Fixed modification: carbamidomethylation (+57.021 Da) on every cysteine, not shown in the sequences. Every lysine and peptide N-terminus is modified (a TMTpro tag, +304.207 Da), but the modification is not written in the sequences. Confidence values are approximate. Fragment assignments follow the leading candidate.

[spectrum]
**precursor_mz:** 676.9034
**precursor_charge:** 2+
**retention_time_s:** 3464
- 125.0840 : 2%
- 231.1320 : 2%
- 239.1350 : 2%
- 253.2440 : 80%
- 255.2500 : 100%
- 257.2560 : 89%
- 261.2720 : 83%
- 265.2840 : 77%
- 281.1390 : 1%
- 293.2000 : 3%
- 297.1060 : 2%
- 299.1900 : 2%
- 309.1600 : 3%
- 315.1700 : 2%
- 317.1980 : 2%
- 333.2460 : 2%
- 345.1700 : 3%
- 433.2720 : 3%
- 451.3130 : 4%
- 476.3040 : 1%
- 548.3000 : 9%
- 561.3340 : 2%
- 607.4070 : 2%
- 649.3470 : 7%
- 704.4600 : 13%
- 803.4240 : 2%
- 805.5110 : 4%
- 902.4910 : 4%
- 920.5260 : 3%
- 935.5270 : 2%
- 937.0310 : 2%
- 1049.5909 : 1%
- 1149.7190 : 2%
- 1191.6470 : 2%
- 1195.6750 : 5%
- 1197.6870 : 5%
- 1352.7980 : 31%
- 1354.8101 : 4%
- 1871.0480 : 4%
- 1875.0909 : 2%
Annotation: 451.3130 y1 +K, 607.4070 y3 +GV, 704.4600 y4 +P, 805.5110 y5 +T, 920.5260 y6 +D, 433.2720 b1 +Q, 548.3000 b2 +D, 649.3470 b3 +T, 803.4240 b5 +PG, 902.4910 b6 +V, 1352.7980 precursor
First choice: QDTPGVK, good
Mods: only the fixed ones; Precursor mass error: -2.5 ppm; Bond coverage: 6 of 6; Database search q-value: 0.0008; Observed mass: 1351.792 Da; Specificity: one end was not made by the enzyme; Residues whose order the peaks leave open: none

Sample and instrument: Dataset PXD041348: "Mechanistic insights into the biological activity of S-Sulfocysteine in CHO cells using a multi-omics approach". Species: Cricetulus griseus. Conditions of this sample: run type: fraction series; strain: CHO-K1 GS; material: cells; extract: tryptic peptides, high pH reversed-phase fraction; fraction: fraction 2. The peptides come from proteins digested with trypsin. What were the spectra measured on? timsTOF Pro.